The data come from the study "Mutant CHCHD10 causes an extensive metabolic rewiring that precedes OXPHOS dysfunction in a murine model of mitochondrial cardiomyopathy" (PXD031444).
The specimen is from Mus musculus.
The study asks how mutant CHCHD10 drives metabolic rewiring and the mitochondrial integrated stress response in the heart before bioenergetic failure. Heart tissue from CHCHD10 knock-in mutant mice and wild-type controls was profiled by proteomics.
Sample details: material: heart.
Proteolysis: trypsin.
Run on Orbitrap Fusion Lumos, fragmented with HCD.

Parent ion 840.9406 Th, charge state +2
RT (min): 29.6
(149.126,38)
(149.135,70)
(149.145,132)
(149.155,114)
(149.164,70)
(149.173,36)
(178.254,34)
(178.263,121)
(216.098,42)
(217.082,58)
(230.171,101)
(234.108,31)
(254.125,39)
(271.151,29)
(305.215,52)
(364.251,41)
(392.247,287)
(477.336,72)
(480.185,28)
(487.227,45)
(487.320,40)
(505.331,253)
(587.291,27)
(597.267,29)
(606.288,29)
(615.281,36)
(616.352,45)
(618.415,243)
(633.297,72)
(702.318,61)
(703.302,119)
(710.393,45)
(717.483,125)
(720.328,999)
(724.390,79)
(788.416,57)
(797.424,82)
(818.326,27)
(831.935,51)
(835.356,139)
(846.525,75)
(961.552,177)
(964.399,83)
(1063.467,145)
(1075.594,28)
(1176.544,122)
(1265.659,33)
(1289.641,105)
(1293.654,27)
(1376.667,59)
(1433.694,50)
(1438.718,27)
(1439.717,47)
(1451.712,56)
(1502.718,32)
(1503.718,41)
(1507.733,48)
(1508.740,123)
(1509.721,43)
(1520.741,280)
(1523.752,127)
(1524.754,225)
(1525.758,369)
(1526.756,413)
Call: (+304.21)-SIIVEDNRSEQS, 99%
Modified residues: a TMTpro tag on the N-terminus
Elemental formula: C63[13C]7H118N18[15N]2O27
Matched intensity: 54%
Measured neutral mass: 1679.867 Da
Fragment ions:
y(2)-H2O: 216.098
y(2)-NH3: 217.082
y(2): 234.108
int(NR): 271.151
cleaved tag: 305.215
a(1): 364.251
b(1): 392.247
a(2): 477.336
int(NRSE): 487.227
b(2)-H2O: 487.320
b(2): 505.331
y(5): 606.288
b(8) 2+: 616.352
b(3): 618.415
y(6)-H2O: 702.318
y(6)-NH3: 703.302
b(4): 717.483
y(6): 720.328
b(10) 2+: 724.390
b(11) 2+: 788.416
y(7)-NH3: 818.326
parent-H2O 2+: 831.935
y(7): 835.356
b(5): 846.525
b(6): 961.552
y(8): 964.399
y(9): 1063.467
b(7): 1075.594
y(10): 1176.544
y(11): 1289.641